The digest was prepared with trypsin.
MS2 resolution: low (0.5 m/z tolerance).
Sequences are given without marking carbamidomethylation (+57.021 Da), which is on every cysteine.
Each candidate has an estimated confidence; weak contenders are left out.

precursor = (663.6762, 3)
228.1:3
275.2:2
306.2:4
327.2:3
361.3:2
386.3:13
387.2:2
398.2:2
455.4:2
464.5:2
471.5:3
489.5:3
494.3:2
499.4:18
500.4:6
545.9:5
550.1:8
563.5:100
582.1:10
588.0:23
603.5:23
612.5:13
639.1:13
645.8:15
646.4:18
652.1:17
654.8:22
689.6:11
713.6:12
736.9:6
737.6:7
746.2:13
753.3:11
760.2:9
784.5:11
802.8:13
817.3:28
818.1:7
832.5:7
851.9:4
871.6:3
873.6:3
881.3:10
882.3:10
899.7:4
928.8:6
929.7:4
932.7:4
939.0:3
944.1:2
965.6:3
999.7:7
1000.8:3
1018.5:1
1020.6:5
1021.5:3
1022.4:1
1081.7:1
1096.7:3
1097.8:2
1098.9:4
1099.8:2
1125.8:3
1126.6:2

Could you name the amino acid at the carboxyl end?
Arginine, written R.

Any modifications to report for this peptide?
None to report.

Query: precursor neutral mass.
Take the m/z, subtract 1.00728, multiply what remains by 3, and you get 1988.007 Da.

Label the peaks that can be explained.
y3 at 386.3; y4 at 499.4; y5 at 612.5; y6 at 713.6; y7 at 784.5; y13(2+) at 760.2; y14(2+) at 817.3; y15(2+) at 881.3; y15(3+) at 588.0; b4 at 471.5; b9(2+) at 545.9; b10(2+) at 603.5; b11(2+) at 639.1; b12(2+) at 689.6; b13(2+) at 746.2; b14(2+) at 802.8; b13-18(2+) at 736.9; y3 iso1 at 387.2; y4 iso1 at 500.4

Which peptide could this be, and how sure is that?
* IDKNGRENYDATIIPNR (prob. 99%)

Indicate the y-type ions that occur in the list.
y3, y4, y5, y6, y7, y13, y14 and y15.

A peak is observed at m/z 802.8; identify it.
m/z 802.8 corresponds to b14(2+), i.e. the first 14 residues (IDKNGRENYDATII), charge 2+.

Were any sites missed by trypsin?
2 altogether: after K3 and R6.

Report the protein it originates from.
DNA-directed RNA polymerase subunit beta (rpoB, A6QEJ4), residues 150 to 166.